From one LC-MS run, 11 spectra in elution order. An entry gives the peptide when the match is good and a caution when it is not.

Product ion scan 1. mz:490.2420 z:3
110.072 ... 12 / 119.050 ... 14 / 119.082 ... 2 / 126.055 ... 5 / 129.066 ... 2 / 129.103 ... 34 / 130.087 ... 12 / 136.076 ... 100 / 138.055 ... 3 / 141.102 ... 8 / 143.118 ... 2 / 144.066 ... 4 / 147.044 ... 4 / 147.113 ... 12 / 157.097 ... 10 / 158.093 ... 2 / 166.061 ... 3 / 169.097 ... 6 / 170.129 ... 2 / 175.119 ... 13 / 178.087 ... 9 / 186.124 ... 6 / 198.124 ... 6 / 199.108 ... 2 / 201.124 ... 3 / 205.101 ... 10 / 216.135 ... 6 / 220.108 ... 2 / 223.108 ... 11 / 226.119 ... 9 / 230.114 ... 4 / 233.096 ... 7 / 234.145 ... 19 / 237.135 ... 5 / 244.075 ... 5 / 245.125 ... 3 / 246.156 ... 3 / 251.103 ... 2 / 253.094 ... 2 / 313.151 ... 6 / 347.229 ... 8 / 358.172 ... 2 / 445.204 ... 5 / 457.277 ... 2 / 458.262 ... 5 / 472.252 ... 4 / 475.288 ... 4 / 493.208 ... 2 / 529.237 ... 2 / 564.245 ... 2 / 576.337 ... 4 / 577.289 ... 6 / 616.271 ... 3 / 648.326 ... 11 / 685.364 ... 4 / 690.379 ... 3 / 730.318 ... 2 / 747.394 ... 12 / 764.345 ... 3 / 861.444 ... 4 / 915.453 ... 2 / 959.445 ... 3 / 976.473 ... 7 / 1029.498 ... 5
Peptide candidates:
1) YSGK(+57.02)DGNNTQLSK, fair
Interpreted peaks: 147.113 y1; 234.145 y2; 347.229 y3; 475.288 y4; 576.337 y5; 690.379 y6; 861.444 y8; 976.473 y9; 251.103 b2; 129.103 y1-H2O; 130.087 y1-NH3; 216.135 y2-H2O; 457.277 y4-H2O; 458.262 y4-NH3; 959.445 y9-NH3; 223.108 a2; 201.124 int. LS; 230.114 int. TQ; 358.172 int. GK(+57.02)D; 445.204 int. SGK(+57.02)D; 136.076 Y immonium

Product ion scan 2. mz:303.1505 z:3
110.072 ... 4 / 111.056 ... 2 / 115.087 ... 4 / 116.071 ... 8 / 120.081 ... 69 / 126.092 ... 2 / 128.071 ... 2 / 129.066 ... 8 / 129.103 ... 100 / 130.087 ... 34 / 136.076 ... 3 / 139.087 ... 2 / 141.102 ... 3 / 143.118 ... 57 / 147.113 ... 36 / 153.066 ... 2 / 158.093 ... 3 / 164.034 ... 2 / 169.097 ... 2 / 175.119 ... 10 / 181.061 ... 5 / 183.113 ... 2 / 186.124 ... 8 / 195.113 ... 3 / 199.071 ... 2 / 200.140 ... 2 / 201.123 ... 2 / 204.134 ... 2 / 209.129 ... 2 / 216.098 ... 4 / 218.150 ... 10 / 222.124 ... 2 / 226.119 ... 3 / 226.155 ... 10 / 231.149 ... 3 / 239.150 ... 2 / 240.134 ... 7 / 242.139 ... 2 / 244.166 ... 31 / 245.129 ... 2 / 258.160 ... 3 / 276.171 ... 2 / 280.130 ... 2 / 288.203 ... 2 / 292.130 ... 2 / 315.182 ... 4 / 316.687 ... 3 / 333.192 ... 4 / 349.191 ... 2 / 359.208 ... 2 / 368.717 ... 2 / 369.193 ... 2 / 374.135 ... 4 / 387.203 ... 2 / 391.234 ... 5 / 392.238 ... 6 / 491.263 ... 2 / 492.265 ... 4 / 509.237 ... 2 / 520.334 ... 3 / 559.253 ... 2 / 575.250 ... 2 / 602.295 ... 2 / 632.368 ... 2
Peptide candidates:
1) GKFED(-18.01)MAK, tentative
2) GKFE(-18.01)DMAK, speculative
Localization is not certain.
Interpreted peaks, assuming the first: 147.113 y1; 218.150 y2; 349.191 y3; 575.250 y5; 186.124 b2; 333.192 b3; 559.253 b5; 280.130 b5^2; 129.103 y1-H2O; 130.087 y1-NH3; 200.140 y2-H2O; 201.123 y2-NH3; 169.097 b2-NH3; 315.182 b3-H2O; 158.093 b3-H2O^2; 374.135 int. FED(-18.01); 120.081 F immonium

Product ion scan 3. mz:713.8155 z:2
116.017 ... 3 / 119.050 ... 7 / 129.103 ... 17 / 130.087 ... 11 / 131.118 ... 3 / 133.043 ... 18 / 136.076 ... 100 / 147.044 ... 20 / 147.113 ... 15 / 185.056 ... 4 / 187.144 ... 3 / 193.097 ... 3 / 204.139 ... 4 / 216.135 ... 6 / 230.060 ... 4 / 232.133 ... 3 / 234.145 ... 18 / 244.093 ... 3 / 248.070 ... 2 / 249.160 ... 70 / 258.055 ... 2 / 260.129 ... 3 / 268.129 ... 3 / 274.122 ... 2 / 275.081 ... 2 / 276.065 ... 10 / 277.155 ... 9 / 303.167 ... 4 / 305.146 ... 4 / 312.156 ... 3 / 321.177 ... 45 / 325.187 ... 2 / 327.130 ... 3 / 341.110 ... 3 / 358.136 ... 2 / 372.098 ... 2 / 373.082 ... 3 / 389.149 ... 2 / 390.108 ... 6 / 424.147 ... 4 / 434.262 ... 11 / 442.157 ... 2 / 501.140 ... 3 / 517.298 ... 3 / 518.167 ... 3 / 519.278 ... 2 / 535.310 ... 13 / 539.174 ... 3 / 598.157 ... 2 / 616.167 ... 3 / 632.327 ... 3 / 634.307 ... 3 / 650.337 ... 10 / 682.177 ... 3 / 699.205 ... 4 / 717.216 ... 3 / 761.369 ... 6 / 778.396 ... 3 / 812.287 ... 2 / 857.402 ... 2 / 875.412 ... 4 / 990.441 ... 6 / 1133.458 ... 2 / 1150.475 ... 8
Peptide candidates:
1) YIC(+57.02)DN(-17.03)QDTISSK, fair
Interpreted peaks: 147.113 y1; 234.145 y2; 321.177 y3; 434.262 y4; 535.310 y5; 650.337 y6; 778.396 y7; 875.412 y8; 990.441 y9; 1150.475 y10; 277.155 b2; 129.103 y1-H2O; 130.087 y1-NH3; 216.135 y2-H2O; 303.167 y3-H2O; 517.298 y5-H2O; 632.327 y6-H2O; 761.369 y7-NH3; 857.402 y8-H2O; 249.160 a2; 244.093 int. QD; 248.070 int. C(+57.02)D-CO; 274.122 int. IC(+57.02); 276.065 int. C(+57.02)D; 341.110 int. DN(-17.03)Q; 373.082 int. C(+57.02)DN(-17.03); 389.149 int. IC(+57.02)D; 442.157 int. N(-17.03)QDT; 501.140 int. C(+57.02)DN(-17.03)Q; 133.043 C(cam) immonium; 136.076 Y immonium

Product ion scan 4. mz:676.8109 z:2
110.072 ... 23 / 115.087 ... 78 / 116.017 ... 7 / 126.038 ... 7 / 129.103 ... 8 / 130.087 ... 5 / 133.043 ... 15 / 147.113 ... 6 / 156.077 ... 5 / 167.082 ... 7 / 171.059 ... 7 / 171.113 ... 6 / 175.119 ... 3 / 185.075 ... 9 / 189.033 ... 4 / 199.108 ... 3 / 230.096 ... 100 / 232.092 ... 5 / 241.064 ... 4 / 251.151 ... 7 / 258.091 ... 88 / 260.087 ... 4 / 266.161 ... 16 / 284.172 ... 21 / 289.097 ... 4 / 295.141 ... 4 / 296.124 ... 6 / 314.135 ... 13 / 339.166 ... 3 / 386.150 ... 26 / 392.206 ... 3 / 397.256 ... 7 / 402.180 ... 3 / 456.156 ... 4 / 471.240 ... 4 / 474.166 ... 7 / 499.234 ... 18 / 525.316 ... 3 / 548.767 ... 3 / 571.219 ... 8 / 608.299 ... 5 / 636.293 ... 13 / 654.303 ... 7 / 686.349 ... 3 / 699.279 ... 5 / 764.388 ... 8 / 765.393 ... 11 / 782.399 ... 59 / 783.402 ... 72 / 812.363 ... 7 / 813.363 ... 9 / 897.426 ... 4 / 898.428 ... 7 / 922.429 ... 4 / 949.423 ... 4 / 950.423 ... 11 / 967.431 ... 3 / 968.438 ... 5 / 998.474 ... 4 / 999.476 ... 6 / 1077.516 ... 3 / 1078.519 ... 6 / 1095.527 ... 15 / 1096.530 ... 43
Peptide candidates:
1) PC(+57.02)PTDPC(+57.02)QLHK, firm
Monoisotopic mass: 1351.6013 Da; Explained intensity: 57%; Bonds covered: 8 of 10; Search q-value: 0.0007
Interpreted peaks: 147.113 y1; 284.172 y2; 397.256 y3; 525.316 y4; 782.399 y6; 897.426 y7; 998.474 y8; 1095.527 y9; 258.091 b2; 571.219 b5; 129.103 y1-H2O; 130.087 y1-NH3; 266.161 y2-H2O; 1077.516 y9-H2O; 230.096 a2; 171.113 int. PT-CO; 199.108 int. PT; 251.151 int. LH; 289.097 int. C(+57.02)Q; 296.124 int. PTD-H2O; 314.135 int. PTD; 386.150 int. PC(+57.02)Q; 402.180 int. C(+57.02)QL; 474.166 int. C(+57.02)PTD; 499.234 int. PC(+57.02)QL; 636.293 int. PC(+57.02)QLH; 699.279 int. PTDPC(+57.02)Q; 110.072 H immonium; 133.043 C(cam) immonium

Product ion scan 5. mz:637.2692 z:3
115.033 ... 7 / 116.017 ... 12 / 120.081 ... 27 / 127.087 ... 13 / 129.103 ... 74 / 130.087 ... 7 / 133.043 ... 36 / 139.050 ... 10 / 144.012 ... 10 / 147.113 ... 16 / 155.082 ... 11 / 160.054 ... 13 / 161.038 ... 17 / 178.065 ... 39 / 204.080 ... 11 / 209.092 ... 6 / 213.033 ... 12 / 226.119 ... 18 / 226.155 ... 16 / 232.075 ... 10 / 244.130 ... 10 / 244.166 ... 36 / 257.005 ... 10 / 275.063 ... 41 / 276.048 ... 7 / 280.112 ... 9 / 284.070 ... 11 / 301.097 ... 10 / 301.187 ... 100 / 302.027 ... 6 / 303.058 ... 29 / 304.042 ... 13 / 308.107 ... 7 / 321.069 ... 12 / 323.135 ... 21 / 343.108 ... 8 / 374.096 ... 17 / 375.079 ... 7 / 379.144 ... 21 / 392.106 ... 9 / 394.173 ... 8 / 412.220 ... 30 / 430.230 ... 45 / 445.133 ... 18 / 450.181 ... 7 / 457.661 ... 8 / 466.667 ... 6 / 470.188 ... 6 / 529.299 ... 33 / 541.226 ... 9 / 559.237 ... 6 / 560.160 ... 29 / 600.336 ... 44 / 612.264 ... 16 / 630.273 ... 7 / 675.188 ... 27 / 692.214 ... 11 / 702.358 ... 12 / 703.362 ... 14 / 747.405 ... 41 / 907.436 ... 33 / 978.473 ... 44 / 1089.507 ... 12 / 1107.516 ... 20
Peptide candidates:
1) C(+57.02)C(+57.02)AAD(-18.01)DKEAC(+57.02)FAVEGPK, fair
2) C(+57.02)C(+57.02)AADD(-18.01)KEAC(+57.02)FAVEGPK, speculative
Localization is not certain.
Interpreted peaks, assuming the first: 147.113 y1; 244.166 y2; 301.187 y3; 430.230 y4; 529.299 y5; 600.336 y6; 747.405 y7; 907.436 y8; 978.473 y9; 1107.516 y10; 321.069 b2; 392.106 b3; 560.160 b5; 675.188 b6; 466.667 b8^2; 129.103 y1-H2O; 130.087 y1-NH3; 226.155 y2-H2O; 412.220 y4-H2O; 1089.507 y10-H2O; 303.058 b2-H2O; 374.096 b3-H2O; 445.133 b4-H2O; 457.661 b8-H2O^2; 133.043 a1; 127.087 int. GP-CO; 155.082 int. GP; 204.080 int. C(+57.02)A-CO; 232.075 int. C(+57.02)A; 244.130 int. DK; 280.112 int. C(+57.02)F-CO; 308.107 int. C(+57.02)F; 379.144 int. AC(+57.02)F; 450.181 int. AC(+57.02)FA; 470.188 int. D(-18.01)DKE; 120.081 F immonium

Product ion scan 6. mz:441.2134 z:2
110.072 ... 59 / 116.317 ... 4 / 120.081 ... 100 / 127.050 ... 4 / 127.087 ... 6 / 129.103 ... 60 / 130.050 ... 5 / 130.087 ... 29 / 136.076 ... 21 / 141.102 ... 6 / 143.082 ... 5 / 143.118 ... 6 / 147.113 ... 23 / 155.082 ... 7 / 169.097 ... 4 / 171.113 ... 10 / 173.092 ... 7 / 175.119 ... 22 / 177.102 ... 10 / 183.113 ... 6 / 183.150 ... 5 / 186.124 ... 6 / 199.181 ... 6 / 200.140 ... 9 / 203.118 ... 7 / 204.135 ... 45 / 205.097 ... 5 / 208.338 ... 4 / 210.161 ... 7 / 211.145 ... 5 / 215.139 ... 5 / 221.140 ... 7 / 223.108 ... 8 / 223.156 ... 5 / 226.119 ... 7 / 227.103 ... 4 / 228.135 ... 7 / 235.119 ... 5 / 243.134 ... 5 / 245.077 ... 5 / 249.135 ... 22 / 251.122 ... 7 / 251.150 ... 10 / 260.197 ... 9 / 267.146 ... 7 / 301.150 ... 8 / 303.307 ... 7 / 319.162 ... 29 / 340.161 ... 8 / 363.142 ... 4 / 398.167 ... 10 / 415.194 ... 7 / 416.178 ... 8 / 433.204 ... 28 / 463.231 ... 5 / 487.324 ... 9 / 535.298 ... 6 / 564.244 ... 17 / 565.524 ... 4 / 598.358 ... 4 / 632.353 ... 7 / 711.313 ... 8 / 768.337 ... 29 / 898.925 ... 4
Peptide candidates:
1) IGFMNN(+0.98)GK, firm
Monoisotopic mass: 880.4113 Da; Explained intensity: 53%; Bonds covered: 7 of 7; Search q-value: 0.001
Interpreted peaks: 147.113 y1; 204.135 y2; 319.162 y3; 433.204 y4; 564.244 y5; 711.313 y6; 768.337 y7; 171.113 b2; 129.103 y1-H2O; 130.087 y1-NH3; 186.124 y2-H2O; 301.150 y3-H2O; 415.194 y4-H2O; 416.178 y4-NH3; 143.118 a2; 177.102 int. GF-CO; 205.097 int. GF; 120.081 F immonium

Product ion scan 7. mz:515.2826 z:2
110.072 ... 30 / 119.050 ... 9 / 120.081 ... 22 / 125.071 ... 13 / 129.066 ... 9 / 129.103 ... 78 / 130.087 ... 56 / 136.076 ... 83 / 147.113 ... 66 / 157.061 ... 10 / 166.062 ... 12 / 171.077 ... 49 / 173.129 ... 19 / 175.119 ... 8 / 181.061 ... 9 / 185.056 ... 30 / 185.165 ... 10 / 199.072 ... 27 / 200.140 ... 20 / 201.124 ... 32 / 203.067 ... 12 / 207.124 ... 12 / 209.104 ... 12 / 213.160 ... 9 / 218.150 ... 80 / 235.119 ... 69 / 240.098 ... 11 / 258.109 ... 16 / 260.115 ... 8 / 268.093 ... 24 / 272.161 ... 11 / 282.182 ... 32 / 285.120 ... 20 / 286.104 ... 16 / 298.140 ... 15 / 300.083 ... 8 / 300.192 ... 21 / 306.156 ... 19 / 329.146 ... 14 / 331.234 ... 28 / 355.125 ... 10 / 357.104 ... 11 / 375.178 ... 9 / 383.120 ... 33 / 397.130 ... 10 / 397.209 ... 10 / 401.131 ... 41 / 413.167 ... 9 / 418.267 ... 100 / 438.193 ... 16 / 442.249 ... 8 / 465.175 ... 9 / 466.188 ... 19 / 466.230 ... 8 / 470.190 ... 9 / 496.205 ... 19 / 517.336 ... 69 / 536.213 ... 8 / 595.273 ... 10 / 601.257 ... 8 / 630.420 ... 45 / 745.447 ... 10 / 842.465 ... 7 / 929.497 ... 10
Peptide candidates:
1) T(-18.01)NSDLVSLAK, fair
2) TNS(-18.01)DLVSLAK, speculative
Localization is not certain.
Interpreted peaks, assuming the first: 147.113 y1; 218.150 y2; 331.234 y3; 418.267 y4; 517.336 y5; 630.420 y6; 745.447 y7; 285.120 b3; 129.103 y1-H2O; 130.087 y1-NH3; 200.140 y2-H2O; 201.124 y2-NH3; 929.497 y9-NH3; 181.061 b2-NH3; 268.093 b3-NH3; 383.120 b4-NH3; 496.205 b5-NH3; 595.273 b6-NH3; 185.056 int. SD-H2O; 185.165 int. LV-CO; 203.067 int. SD; 213.160 int. LV; 272.161 int. SLA; 282.182 int. LVS-H2O; 300.192 int. LVS

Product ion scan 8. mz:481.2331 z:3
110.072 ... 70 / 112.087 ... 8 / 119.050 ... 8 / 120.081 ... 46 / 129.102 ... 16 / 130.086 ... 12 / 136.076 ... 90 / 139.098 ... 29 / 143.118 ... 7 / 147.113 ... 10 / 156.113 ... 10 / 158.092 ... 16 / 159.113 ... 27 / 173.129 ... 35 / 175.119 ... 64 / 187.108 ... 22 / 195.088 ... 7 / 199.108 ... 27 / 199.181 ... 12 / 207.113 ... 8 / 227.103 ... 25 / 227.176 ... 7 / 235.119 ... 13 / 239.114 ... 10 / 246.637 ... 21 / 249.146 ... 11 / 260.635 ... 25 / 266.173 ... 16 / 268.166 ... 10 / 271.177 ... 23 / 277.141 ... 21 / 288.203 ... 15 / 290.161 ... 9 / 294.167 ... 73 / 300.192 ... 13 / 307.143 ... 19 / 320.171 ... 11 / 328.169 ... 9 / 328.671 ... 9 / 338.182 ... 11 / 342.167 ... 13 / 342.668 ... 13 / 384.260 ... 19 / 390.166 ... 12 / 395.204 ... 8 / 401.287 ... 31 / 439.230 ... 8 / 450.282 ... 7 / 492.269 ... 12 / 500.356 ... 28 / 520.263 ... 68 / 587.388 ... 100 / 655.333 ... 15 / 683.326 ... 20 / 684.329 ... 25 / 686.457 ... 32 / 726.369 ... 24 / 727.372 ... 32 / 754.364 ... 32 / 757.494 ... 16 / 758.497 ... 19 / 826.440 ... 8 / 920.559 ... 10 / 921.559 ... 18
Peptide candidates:
1) SLHTLFGDELC(+57.02)K with a sodium ion in place of a proton (+21.982 Da); the site is not settled, tentative
Interpreted peaks: 147.113 y1; 307.143 y2; 338.182 b3; 439.230 b4; 129.102 y1-H2O; 130.086 y1-NH3; 320.171 b3-H2O; 173.129 a2; 110.072 H immonium; 120.081 F immonium

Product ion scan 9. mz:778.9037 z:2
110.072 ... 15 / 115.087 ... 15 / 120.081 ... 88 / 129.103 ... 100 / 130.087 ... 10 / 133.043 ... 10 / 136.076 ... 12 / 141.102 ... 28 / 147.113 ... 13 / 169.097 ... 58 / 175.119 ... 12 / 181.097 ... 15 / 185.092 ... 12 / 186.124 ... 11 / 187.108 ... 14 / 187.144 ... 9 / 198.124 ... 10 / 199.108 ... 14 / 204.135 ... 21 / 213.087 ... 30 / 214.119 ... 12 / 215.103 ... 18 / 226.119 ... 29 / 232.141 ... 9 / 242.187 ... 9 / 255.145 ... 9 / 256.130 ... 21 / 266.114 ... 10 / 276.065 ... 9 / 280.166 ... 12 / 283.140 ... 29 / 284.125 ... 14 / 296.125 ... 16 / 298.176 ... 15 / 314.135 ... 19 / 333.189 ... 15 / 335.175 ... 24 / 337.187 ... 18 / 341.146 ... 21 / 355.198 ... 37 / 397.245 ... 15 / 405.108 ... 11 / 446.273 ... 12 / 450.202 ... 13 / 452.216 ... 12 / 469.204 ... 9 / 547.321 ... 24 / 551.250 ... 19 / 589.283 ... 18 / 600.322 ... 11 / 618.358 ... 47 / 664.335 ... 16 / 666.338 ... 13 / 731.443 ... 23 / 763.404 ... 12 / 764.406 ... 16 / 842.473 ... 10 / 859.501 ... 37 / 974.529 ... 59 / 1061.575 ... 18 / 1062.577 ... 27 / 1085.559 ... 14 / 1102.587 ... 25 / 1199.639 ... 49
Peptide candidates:
1) VNSVN(-17.03)PTVVLTDMGK, tentative
2) VN(-17.03)SVNPTVVLTDMGK, speculative
Localization is not certain.
Interpreted peaks, assuming the first: 147.113 y1; 204.135 y2; 335.175 y3; 450.202 y4; 551.250 y5; 664.335 y6; 763.404 y7; 214.119 b2; 129.103 y1-H2O; 130.087 y1-NH3; 187.108 y2-NH3; 283.140 b3-H2O; 284.125 b3-NH3; 186.124 a2

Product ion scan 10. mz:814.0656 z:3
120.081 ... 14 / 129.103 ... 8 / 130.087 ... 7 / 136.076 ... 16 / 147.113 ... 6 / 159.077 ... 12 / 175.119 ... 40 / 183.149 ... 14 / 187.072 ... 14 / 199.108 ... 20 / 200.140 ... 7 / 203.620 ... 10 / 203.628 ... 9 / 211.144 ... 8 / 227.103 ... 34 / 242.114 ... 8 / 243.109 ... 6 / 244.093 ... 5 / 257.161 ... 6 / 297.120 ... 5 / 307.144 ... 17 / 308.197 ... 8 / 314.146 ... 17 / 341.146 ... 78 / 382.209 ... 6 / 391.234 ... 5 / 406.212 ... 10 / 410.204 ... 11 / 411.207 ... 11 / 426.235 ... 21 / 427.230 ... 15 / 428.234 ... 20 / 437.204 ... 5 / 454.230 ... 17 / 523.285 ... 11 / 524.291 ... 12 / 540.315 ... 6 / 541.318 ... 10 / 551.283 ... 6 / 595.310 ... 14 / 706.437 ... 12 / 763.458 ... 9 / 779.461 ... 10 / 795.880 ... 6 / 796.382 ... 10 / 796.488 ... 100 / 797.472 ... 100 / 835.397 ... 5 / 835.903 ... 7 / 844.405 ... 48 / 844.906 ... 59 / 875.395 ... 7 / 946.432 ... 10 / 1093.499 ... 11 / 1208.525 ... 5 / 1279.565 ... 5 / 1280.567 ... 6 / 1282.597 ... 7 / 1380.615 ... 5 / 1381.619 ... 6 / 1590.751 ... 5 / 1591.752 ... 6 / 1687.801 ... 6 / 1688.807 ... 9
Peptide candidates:
1) DAIPENLPPLTADFAEDKD(-18.01)VC(+57.02)K, speculative
2) DAIPENLPPLTADFAED(-18.01)KDVC(+57.02)K, speculative
3) DAIPENLPPLTADFAE(-18.01)DKDVC(+57.02)K, speculative
Localization is not certain.
Interpreted peaks, assuming the first: 147.113 y1; 307.144 y2; 406.212 y3; 875.395 y7; 946.432 y8; 1093.499 y9; 1208.525 y10; 1279.565 y11; 1380.615 y12; 1590.751 y14; 795.880 y14^2; 1687.801 y15; 844.405 y15^2; 187.072 b2; 129.103 y1-H2O; 130.087 y1-NH3; 835.397 y15-H2O^2; 159.077 a2; 308.197 int. LPP; 341.146 int. PEN; 454.230 int. IPEN; 551.283 int. PENLP; 595.310 int. PPLTAD; 120.081 F immonium; 796.382 y14^2 isotope; 835.903 y15-H2O^2 isotope; 844.906 y15^2 isotope; 1280.567 y11 isotope; 1381.619 y12 isotope; 1591.752 y14 isotope; 1688.807 y15 isotope

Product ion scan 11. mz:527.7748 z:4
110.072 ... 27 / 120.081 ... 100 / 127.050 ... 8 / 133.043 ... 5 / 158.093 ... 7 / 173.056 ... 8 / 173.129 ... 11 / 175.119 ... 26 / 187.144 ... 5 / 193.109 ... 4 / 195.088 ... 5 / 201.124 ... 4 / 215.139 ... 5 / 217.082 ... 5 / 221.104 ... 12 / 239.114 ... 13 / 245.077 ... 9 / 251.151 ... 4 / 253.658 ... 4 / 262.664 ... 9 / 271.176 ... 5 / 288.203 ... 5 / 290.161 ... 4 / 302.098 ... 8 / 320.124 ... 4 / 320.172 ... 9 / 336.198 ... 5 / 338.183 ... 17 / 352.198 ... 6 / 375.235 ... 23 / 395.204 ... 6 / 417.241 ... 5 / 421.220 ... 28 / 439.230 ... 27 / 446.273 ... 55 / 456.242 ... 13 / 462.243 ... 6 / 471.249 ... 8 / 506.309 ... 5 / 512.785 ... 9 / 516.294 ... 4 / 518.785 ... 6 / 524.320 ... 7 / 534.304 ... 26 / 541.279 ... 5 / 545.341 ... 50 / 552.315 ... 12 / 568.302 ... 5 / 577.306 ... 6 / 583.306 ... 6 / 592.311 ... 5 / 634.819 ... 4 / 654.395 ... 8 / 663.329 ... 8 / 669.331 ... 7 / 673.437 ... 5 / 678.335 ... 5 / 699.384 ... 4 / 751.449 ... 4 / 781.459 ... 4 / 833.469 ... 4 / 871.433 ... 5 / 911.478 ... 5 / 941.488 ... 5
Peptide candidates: not identified

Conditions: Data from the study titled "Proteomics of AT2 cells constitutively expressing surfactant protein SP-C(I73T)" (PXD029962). The sample is from Mus musculus. Proteomic comparison of isolated lung alveolar type 2 cells from postnatal day 21 mice. Mice carry the surfactant protein C I73T knock-in mutation, with or without AT2-specific Emc3 deletion, and are compared with controls. The aim is to see how Emc3 loss changes the proteome altered by the mutation. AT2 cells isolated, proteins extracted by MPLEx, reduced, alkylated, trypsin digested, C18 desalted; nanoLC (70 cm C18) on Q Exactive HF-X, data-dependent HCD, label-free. Experimental condition: strain: C57BL/6J; material: isolated lung alveolar type 2 cells; genotype: Sftpc I73T knock-in with Emc3 deletion in AT2 cells (I73T/CreERT;Emc3 flox/flox). The proteins were cleaved with trypsin. Fragmentation used: HCD.